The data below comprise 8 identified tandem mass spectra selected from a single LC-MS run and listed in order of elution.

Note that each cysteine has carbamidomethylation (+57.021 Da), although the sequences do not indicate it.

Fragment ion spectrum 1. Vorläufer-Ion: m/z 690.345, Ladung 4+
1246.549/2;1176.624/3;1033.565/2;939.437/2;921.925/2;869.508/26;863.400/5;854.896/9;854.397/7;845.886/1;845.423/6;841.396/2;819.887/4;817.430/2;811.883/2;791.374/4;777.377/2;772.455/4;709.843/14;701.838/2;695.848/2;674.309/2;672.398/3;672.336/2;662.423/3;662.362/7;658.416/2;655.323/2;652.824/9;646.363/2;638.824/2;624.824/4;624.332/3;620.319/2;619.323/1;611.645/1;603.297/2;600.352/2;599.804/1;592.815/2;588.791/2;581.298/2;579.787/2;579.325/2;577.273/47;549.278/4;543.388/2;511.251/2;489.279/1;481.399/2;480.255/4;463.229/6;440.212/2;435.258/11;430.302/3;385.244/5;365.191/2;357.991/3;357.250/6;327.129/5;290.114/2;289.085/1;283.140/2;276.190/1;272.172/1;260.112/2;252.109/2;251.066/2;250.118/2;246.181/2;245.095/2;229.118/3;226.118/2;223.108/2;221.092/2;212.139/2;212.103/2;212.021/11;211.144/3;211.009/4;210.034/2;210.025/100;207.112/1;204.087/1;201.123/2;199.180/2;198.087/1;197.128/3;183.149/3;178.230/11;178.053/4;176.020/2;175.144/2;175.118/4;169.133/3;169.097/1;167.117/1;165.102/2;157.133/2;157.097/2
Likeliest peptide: GVSHVVEHPSFQNYGSYPNDIALVK as its M+1 isotope
Confidence in the match: confident, 99%
Explained intensity: 31%; Bonds covered: 16 of 24; Observed mass: 2757.351 Da (M+1 peak)
Peak labels: y2 +VK = 246.181 | y4 +AL = 430.302 | y5 +I = 543.388 | y6 +D = 658.416 | y7 +N = 772.455 | y8 +P = 869.508 | y8 2+ = 435.258 | y11 +GSY = 1176.624 | b2 +GV = 157.097 | b5 +SHV = 480.255 | b6 +V = 579.325 | b8 +EH = 845.423 | b11 2+ +PSF = 588.791 | b12 2+ +Q = 652.824 | b13 2+ +N = 709.843 | b14 2+ +Y = 791.374 | b15 2+ +G = 819.887 | b16 2+ +S = 863.400 | b3-H2O = 226.118 | b11-H2O 2+ = 579.787 | b16-H2O 2+ = 854.397 | b16-NH3 2+ = 854.896 | a8 = 817.430 | PND internal = 327.129 | PNDI internal = 440.212 | VEHP internal = 463.229 | PNDIA internal = 511.251 | PNDIAL internal = 624.332

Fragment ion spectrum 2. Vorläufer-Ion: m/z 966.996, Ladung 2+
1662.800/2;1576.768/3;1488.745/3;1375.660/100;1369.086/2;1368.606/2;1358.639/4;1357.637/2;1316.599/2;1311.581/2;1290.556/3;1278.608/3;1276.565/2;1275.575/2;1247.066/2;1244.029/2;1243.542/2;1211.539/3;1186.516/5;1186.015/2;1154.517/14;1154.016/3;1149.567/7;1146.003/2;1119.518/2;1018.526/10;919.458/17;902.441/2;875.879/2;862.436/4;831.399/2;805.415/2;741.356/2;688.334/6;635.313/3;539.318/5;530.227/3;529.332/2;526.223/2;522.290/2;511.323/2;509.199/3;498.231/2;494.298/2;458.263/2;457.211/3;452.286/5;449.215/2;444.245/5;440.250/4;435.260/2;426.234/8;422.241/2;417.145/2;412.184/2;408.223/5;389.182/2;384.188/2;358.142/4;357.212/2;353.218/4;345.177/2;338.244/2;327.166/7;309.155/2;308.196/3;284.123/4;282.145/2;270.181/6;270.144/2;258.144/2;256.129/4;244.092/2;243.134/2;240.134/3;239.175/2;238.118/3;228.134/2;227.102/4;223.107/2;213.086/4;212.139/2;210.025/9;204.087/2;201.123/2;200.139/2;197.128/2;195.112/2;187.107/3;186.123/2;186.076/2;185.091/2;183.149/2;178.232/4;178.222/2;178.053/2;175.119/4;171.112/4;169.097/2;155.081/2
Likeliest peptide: GIVSSIPEMVGGGLSSTNAR as its M+1 isotope
Confidence in the match: confident, 99%
Explained intensity: 54%; Bonds covered: 13 of 19; Observed mass: 1931.977 Da (M+1 peak)
Peak labels: y1 +R = 175.119 | y6 = 635.313 | y8 +GL = 805.415 | y9 +G = 862.436 | y10 +G = 919.458 | y11 +V = 1018.526 | y12 +M = 1149.567 | y13 +E = 1278.608 | y14 +P = 1375.660 | y14 2+ = 688.334 | y15 +I = 1488.745 | y17 +SS = 1662.800 | b2 +GI = 171.112 | b3 +V = 270.181 | b4 +S = 357.212 | b5 +S = 444.245 | y14-NH3 = 1358.639 | b5-H2O = 426.234 | b6-H2O = 539.318 | VS-H2O internal = 169.097 | VS internal = 187.107 | SI internal = 201.123 | PE internal = 227.102 | GGL internal = 228.134 | GLS-H2O internal = 240.134 | GLS internal = 258.144 | GLSS internal = 345.177 | PEM internal = 358.142 | PEMV internal = 457.211

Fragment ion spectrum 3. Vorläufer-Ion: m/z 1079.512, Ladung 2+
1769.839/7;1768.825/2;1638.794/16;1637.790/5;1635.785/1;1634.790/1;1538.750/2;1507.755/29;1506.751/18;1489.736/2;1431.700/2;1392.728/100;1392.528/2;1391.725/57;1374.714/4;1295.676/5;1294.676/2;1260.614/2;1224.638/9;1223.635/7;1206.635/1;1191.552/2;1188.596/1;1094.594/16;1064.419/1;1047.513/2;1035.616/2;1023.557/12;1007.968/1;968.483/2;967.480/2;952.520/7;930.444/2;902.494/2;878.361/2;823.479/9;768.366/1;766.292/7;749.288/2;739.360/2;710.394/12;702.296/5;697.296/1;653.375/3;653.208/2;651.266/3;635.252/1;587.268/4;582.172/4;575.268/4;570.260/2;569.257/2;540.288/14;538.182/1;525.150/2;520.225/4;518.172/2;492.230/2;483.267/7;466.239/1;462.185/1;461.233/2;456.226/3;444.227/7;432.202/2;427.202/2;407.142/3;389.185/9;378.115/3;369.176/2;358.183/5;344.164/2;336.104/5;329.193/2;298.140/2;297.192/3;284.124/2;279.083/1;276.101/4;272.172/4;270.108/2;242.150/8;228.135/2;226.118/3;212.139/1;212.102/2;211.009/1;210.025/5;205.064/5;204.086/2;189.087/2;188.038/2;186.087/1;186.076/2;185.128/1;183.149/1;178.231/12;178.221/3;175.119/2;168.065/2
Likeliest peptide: LAGM(ox)MMDPAEAAELGLGPGGPR as its M+1 isotope
Confidence in the match: confident, 98%
Explained intensity: 79%; Bonds covered: 19 of 21; Observed mass: 2157.009 Da (M+1 peak)
Peak labels: y1 +R = 175.119 | y2 +P = 272.172 | y3 +G = 329.193 | y5 +PG = 483.267 | y6 +G = 540.288 | y7 +L = 653.375 | y8 +G = 710.394 | y9 +L = 823.479 | y10 +E = 952.520 | y11 +A = 1023.557 | y12 +A = 1094.594 | y13 +E = 1223.635 | y14 +A = 1294.676 | y15 +P = 1391.725 | y16 +D = 1506.751 | y17 +M = 1637.790 | y18 +M = 1768.825 | b2 +LA = 185.128 | b3 +G = 242.150 | b4 +M(ox) = 389.185 | b5 +M = 520.225 | b6 +M = 651.266 | b7 +D = 766.292 | y5-NH3 = 466.239 | y16-NH3 = 1489.736 | b5-CH4SO = 456.226 | b6-CH4SO = 587.268 | b7-CH4SO = 702.296 | a5 = 492.230 | GM(ox) internal = 205.064 | GPG internal = 212.102 | GLG internal = 228.135 | AGM(ox) internal = 276.101 | M(ox)M internal = 279.083 | DPA internal = 284.124 | PAE internal = 298.140 | GM(ox)M internal = 336.104 | PAEA internal = 369.176 | MMD internal = 378.115 | AGM(ox)M internal = 407.142 | M(ox)MMD internal = 525.150 | PAEAAE internal = 569.257 | PAEAAE internal iso1 = 570.260 | y13 iso1 = 1224.638 | y14 iso1 = 1295.676 | y15 iso1 = 1392.728 | y16 iso1 = 1507.755 | y17 iso1 = 1638.794 | y18 iso1 = 1769.839

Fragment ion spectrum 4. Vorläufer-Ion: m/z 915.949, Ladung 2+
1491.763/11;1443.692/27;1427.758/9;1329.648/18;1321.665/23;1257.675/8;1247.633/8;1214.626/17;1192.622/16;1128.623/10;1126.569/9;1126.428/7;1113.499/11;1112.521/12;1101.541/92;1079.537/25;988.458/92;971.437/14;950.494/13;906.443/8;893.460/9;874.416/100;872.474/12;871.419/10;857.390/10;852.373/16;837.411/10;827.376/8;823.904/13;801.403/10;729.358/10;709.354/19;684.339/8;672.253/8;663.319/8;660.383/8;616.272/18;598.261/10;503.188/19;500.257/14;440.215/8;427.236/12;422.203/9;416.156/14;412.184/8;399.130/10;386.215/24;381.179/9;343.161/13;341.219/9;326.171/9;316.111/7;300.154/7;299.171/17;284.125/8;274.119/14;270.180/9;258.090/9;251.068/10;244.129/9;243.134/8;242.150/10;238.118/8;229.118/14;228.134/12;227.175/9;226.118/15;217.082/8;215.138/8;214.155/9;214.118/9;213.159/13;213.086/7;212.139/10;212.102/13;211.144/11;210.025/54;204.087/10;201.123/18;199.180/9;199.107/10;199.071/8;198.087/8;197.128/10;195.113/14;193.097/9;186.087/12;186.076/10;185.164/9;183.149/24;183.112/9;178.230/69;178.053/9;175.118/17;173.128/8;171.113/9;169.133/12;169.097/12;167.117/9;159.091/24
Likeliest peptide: ISWNDIINPNYNPNR as its M+1 isotope
Confidence in the match: confident, 99%
Explained intensity: 39%; Bonds covered: 11 of 14; Observed mass: 1829.883 Da (M+1 peak)
Peak labels: y1 +R = 175.118 | y3 +PN = 386.215 | y4 +N = 500.257 | y5 +Y = 663.319 | y7 +PN = 874.416 | y8 +N = 988.458 | y9 +I = 1101.541 | y10 +I = 1214.626 | y11 +D = 1329.648 | y12 +N = 1443.692 | b2 +IS = 201.123 | b5 +WND = 616.272 | b6 +I = 729.358 | y7-NH3 = 857.390 | y8-NH3 = 971.437 | b2-H2O = 183.112 | b5-H2O = 598.261 | a2 = 173.128 | p-H2O 2+ = 906.443 | IIN internal = 341.219 | NDI internal = 343.161 | WND internal = 416.156 | SWND internal = 503.188 | immonium W = 159.091

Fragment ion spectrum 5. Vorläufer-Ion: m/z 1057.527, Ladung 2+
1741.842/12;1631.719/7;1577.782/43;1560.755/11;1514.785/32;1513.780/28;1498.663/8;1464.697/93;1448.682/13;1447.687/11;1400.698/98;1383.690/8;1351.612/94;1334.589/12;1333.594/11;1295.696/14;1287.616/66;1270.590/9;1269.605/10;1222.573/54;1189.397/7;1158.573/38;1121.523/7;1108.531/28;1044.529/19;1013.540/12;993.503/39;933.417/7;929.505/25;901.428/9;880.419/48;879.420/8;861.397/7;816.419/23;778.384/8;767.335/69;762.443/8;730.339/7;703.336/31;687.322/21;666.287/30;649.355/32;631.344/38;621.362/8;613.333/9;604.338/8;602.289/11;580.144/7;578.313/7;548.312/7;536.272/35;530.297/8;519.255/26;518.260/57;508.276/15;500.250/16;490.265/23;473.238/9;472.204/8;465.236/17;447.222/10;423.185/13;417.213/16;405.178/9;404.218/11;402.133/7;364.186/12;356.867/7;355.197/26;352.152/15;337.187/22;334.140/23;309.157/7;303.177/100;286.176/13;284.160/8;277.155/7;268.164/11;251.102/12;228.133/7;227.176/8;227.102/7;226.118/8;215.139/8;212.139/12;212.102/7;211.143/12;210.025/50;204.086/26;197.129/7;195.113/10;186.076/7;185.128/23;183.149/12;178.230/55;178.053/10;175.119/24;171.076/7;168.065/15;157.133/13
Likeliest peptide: ALTSYIIENDLLTM(ox)TDQR as its M+1 isotope
Confidence in the match: confident, 99%
Explained intensity: 69%; Bonds covered: 14 of 17; Observed mass: 2113.039 Da (M+1 peak)
Peak labels: y1 +R = 175.119 | y2 +Q = 303.177 | y4 +TD = 519.255 | y5 +M(ox) = 666.287 | y6 +T = 767.335 | y7 +L = 880.419 | y8 +L = 993.503 | y9 +D = 1108.531 | y10 +N = 1222.573 | y11 +E = 1351.612 | y12 +I = 1464.697 | y13 +I = 1577.782 | b2 +AL = 185.128 | b3 +T = 286.176 | b5 +SY = 536.272 | b6 +I = 649.355 | b7 +I = 762.443 | y5-CH4SO = 602.289 | y6-CH4SO = 703.336 | y7-CH4SO = 816.419 | y8-CH4SO = 929.505 | y9-CH4SO = 1044.529 | y10-CH4SO = 1158.573 | y11-CH4SO = 1287.616 | y11-H2O = 1333.594 | y11-NH3 = 1334.589 | y12-CH4SO = 1400.698 | y13-CH4SO = 1513.780 | y13-NH3 = 1560.755 | b3-H2O = 268.164 | b4-H2O = 355.197 | b5-H2O = 518.260 | b6-H2O = 631.344 | a2 = 157.133 | a5 = 508.276 | a6 = 621.362 | LT-H2O internal = 197.129 | LT internal = 215.139 | II internal = 227.176 | SY internal = 251.102 | YI internal = 277.155 | TSY-H2O internal = 334.140 | TSY internal = 352.152 | SYI internal = 364.186 | LTSY internal = 465.236 | IEND internal = 472.204 | y13-CH4SO iso1 = 1514.785

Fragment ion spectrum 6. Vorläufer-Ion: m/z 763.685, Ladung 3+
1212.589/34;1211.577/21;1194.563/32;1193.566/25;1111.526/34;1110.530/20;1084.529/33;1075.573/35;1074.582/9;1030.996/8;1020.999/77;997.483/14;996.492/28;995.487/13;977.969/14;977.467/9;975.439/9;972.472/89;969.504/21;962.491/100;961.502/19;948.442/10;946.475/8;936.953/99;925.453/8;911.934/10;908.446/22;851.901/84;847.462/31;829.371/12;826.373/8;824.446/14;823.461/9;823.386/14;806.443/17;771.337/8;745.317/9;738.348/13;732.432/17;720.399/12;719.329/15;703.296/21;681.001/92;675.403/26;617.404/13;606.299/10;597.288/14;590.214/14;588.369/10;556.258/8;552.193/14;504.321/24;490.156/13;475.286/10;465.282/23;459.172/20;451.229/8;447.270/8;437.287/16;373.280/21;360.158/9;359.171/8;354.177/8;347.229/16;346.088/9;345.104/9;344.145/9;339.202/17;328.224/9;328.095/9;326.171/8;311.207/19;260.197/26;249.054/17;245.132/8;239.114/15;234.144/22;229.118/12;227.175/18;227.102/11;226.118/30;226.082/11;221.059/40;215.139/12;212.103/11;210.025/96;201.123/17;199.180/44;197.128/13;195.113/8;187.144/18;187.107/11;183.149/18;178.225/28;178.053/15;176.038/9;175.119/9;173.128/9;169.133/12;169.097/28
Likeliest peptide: CSPAGIGCCLKDYMSLQLSK as its M+1 isotope
Confidence in the match: probable, 90%
Explained intensity: 32%; Bonds covered: 14 of 19; Observed mass: 2288.033 Da (M+1 peak)
Peak labels: y2 +SK = 234.144 | y3 +L = 347.229 | y4 +Q = 475.286 | y5 +L = 588.369 | y6 +S = 675.403 | y7 +M = 806.443 | y8 +Y = 969.504 | y9 +D = 1084.529 | y13 2+ = 823.386 | y14 2+ +G = 851.901 | y15 2+ +I = 908.446 | y16 2+ +G = 936.953 | y17 2+ +A = 972.472 | y18 2+ +P = 1020.999 | y18 3+ = 681.001 | PAG internal = 226.118 | PAGI internal = 339.202 | PAGIGC internal = 556.258

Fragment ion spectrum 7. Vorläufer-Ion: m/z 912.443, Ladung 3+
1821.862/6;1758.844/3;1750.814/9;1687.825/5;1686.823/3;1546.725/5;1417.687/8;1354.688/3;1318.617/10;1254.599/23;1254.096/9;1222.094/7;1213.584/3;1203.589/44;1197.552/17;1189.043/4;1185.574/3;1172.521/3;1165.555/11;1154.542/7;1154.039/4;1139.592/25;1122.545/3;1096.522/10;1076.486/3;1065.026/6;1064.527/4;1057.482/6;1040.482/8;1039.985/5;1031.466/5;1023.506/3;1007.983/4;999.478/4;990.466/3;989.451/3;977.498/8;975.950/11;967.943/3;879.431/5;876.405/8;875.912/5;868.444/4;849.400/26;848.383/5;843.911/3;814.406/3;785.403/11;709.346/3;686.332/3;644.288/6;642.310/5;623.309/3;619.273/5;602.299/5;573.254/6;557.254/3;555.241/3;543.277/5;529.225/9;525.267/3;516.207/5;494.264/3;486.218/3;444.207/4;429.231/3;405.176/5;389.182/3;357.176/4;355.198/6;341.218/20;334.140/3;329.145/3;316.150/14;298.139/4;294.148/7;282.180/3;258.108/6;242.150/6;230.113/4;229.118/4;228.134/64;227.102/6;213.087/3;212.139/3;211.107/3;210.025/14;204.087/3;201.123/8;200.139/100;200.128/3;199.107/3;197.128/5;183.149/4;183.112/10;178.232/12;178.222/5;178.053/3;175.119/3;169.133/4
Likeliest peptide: NIISDLQEAGFEVDPEKPEESLM(ox)K as its M+1 isotope
Confidence in the match: confident, 99%
Explained intensity: 78%; Bonds covered: 17 of 23; Observed mass: 2734.307 Da (M+1 peak)
Peak labels: y2 +M(ox)K = 294.148 | y4 +SL = 494.264 | y5 +E = 623.309 | y7 +PE = 849.400 | y8 +K = 977.498 | y10 +PE = 1203.589 | y10 2+ = 602.299 | y11 +D = 1318.617 | y12 +V = 1417.687 | y12 2+ = 709.346 | y13 +E = 1546.725 | y15 +GF = 1750.814 | y15 2+ = 875.912 | y16 +A = 1821.862 | y17 2+ +E = 975.950 | y18 2+ +Q = 1039.985 | y19 2+ +L = 1096.522 | y20 2+ +D = 1154.039 | y21 2+ +S = 1197.552 | y22 2+ +I = 1254.096 | b2 +NI = 228.134 | b3 +I = 341.218 | b5 +SD = 543.277 | y7-CH4SO = 785.403 | y10-CH4SO = 1139.592 | y10-H2O = 1185.574 | y15-CH4SO = 1686.823 | y15-CH4SO 2+ = 843.911 | y18-CH4SO 2+ = 1007.983 | y18-NH3 2+ = 1031.466 | y19-CH4SO 2+ = 1064.527 | y21-CH4SO 2+ = 1165.555 | y21-NH3 2+ = 1189.043 | y22-CH4SO 2+ = 1222.094 | b2-NH3 = 211.107 | b5-H2O = 525.267 | b10-H2O = 1023.506 | a2 = 200.139 | IS-H2O internal = 183.112 | PE-CO internal = 199.107 | IS internal = 201.123 | DP internal = 213.087 | PE internal = 227.102 | DL internal = 229.118 | QE-CO internal = 230.113 | LQ internal = 242.150 | QE internal = 258.108 | ISD-H2O internal = 298.139 | ISD internal = 316.150 | QEA internal = 329.145 | GFE internal = 334.140 | PEK internal = 355.198 | DLQ internal = 357.176 | EAGF internal = 405.176 | IISD internal = 429.231 | SDLQ internal = 444.207 | DLQE internal = 486.218 | y18 2+ iso1 = 1040.482 | y19-CH4SO 2+ iso1 = 1065.026 | y20 2+ iso1 = 1154.542 | y22 2+ iso1 = 1254.599 | y15-CH4SO iso1 = 1687.825

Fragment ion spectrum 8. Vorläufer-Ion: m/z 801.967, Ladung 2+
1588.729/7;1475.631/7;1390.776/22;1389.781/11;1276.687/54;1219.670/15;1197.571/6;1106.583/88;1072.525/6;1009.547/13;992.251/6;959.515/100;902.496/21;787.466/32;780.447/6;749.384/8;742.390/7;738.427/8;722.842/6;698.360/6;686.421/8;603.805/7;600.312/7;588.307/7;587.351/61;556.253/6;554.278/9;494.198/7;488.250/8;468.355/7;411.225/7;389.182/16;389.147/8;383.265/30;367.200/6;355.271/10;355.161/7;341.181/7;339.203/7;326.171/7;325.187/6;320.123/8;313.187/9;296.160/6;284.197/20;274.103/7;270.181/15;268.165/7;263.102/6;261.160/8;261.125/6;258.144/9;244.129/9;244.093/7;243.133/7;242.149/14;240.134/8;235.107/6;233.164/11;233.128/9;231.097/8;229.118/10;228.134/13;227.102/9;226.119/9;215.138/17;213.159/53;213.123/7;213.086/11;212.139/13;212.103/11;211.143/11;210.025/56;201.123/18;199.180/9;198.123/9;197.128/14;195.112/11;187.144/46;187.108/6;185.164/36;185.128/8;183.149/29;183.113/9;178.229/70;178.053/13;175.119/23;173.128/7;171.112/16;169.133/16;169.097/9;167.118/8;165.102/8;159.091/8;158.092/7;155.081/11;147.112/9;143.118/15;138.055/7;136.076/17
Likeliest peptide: IVIGLFGDTVPITTR as its M+1 isotope
Confidence in the match: confident, 99%
Explained intensity: 41%; Bonds covered: 10 of 14; Observed mass: 1601.919 Da (M+1 peak)
Peak labels: y1 +R = 175.119 | y5 = 587.351 | y6 +V = 686.421 | y7 +T = 787.466 | y8 +D = 902.496 | y9 +G = 959.515 | y10 +F = 1106.583 | y11 +L = 1219.670 | y12 +G = 1276.687 | y13 +I = 1389.781 | b2 +IV = 213.159 | b4 +IG = 383.265 | y1-NH3 = 158.092 | a2 = 185.164 | a4 = 355.271 | VIG internal = 270.181 | GDT internal = 274.103 | IGL internal = 284.197 | FGD internal = 320.123 | y13 iso1 = 1390.776

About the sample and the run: Source organism: Magallana hongkongensis. Method development for extracting proteins from microscopic biominerals, using the larval shells of the Hong Kong oyster. Shell proteins were extracted and analysed by bottom-up proteomics to establish a reproducible workflow. Experimental condition: material: larval shell; time: larva. Proteolytic enzyme: trypsin. Note that the data were acquired on Orbitrap Fusion Lumos with HCD fragmentation.